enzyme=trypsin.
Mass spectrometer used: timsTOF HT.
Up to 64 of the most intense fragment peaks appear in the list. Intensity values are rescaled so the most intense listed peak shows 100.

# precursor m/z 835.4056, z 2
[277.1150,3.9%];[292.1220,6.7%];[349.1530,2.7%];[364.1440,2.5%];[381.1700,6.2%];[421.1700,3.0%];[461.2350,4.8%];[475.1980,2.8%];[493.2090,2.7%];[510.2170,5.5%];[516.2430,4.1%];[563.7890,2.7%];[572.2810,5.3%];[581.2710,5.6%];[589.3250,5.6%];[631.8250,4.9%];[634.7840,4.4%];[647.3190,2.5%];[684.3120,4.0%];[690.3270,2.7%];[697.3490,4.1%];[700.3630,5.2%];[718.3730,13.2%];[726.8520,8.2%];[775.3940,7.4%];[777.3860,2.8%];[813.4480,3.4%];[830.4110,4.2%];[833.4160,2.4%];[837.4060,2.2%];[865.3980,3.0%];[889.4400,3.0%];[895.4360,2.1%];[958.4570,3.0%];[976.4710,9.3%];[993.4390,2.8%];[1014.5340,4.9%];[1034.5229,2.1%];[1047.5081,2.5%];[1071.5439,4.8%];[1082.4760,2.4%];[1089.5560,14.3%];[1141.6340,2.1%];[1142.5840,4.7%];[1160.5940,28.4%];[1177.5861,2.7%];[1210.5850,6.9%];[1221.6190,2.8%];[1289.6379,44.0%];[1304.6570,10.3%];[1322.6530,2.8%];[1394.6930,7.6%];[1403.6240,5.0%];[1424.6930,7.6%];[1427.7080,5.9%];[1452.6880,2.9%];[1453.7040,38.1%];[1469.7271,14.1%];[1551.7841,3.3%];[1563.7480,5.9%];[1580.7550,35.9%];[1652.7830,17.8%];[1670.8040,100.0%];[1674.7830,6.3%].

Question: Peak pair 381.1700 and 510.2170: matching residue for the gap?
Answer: For a gap of 129.0470, the match is glutamate (E), with residue mass 129.0426.

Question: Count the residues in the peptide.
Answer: It has 16 residues.

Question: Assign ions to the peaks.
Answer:
1289.6379,b13
1580.7550,b15
1160.5940,b12
1089.5560,b11
718.3730,b6
1304.6570,y13-H2O
976.4710,b10
726.8520,b14++
1424.6930,a14
775.3940,b7
381.1700,y3
1563.7480,b15-NH3
589.3250,b5
510.2170,y4
572.2810,b12-NH3++
700.3630,b6-H2O
1071.5439,b11-H2O
461.2350,b4
1142.5840,b12-H2O
697.3490,y14++
277.1150,b2
421.1700,internal EYQ
958.4570,b10-H2O
889.4400,b9
1452.6880,b14
1322.6530,y13
364.1440,y3-NH3

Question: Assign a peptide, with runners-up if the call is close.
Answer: FEALKEGGGSLAEYQA - confident

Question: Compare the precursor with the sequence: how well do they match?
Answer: Theoretical m/z = 835.4070, thus error = -1.7 ppm.

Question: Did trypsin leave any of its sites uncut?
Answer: 1 found, after K5.

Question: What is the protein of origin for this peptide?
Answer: Apolipoprotein A-I (APOA1, P18648), residues 201 to 216; the same sequence is also encoded elsewhere (other genes: 2).